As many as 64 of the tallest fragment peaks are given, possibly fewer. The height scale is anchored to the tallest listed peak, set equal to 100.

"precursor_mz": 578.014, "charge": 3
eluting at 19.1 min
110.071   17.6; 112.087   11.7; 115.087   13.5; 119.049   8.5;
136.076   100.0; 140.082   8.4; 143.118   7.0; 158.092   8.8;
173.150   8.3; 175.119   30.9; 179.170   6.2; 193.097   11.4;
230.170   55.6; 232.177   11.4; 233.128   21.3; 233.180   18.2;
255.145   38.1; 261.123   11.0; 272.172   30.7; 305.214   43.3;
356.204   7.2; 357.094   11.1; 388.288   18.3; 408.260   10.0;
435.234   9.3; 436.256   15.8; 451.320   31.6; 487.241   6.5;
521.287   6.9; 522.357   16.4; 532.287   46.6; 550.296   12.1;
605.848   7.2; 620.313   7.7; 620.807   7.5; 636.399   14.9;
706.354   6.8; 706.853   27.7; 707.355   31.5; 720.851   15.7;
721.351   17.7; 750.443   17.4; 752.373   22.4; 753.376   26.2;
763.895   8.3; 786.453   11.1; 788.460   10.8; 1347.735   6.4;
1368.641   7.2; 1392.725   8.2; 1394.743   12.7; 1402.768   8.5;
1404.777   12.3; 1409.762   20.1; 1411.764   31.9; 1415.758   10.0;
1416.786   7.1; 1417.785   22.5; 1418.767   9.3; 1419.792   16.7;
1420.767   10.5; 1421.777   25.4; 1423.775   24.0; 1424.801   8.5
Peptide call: [TMTpro]-MNK[TMTpro]NNAK[TMTpro] (99%)
Monoisotopic mass: 1731.0283 Da | Backbone bonds with an ion: 6 of 6 | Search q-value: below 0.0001 | Neutral mass: 1731.020 Da | Residues whose order the peaks leave open: none
Fragment ions: 305.214 (intact tag), 408.260 (a1), 436.256 (b1), 451.320 (y1), 522.357 (y2), 532.287 (b2-H2O), 550.296 (b2), 605.848 (b5^2+), 636.399 (y3), 750.443 (y4)

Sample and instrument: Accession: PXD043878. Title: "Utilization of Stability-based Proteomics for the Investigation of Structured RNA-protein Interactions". Organism: Homo sapiens. Sample conditions: strain: LNCaP; material: nuclear lysate. Proteolysis was carried out with trypsin. MS2 spectra: HCD, acquired on Orbitrap Exploris 480.